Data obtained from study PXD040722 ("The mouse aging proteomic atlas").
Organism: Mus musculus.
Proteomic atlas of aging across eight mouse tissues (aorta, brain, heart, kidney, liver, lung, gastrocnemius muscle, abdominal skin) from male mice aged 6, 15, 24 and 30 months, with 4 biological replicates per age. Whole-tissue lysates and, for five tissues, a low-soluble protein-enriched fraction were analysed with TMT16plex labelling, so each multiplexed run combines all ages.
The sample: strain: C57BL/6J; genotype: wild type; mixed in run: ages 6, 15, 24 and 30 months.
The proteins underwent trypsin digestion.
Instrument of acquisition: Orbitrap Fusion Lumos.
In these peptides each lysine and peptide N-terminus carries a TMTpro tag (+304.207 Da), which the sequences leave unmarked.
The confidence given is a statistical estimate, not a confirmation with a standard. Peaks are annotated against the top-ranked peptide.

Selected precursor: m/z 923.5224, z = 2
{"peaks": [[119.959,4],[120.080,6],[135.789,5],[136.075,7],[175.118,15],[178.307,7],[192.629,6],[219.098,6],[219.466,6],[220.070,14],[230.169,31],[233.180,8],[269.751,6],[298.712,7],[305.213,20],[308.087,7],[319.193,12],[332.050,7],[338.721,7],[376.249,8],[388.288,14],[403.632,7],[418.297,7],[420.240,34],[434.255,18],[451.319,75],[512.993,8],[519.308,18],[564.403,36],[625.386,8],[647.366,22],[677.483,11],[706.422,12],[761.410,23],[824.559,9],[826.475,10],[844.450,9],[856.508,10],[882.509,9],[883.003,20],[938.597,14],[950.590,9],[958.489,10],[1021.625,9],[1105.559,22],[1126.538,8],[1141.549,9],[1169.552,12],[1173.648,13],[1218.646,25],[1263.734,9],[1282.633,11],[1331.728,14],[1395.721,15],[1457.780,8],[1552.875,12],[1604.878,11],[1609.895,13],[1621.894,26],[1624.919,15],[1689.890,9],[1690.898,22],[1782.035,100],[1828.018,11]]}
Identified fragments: y1 +K = 451.319 | y2 +L = 564.403 | y3 +L = 677.483 | y4 +F = 824.559 | y5 +N = 938.597 | b1 +D = 420.240 | b2 +V = 519.308 | b3 +Q = 647.366 | b4 +N = 761.410 | b7 +M(+15.99)NF = 1169.552 | b8 +L = 1282.633 | b9 +L = 1395.721 | y8-CH4SO = 1263.734 | b5-CH4SO = 844.450 | b6-CH4SO = 958.489 | b7-CH4SO = 1105.559 | b8-CH4SO = 1218.646 | b9-CH4SO = 1331.728 | imm F = 120.080 | whole tag = 305.213
Possible peptides:
1. DVQNM(+15.99)NFLLK | 99%
Elemental formula: C70[13C]14H138N16[15N]4O23S; Calculated monoisotopic mass: 1845.0316 Da; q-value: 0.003; Taxon: Mus musculus; Precursor neutral mass: 1845.030 Da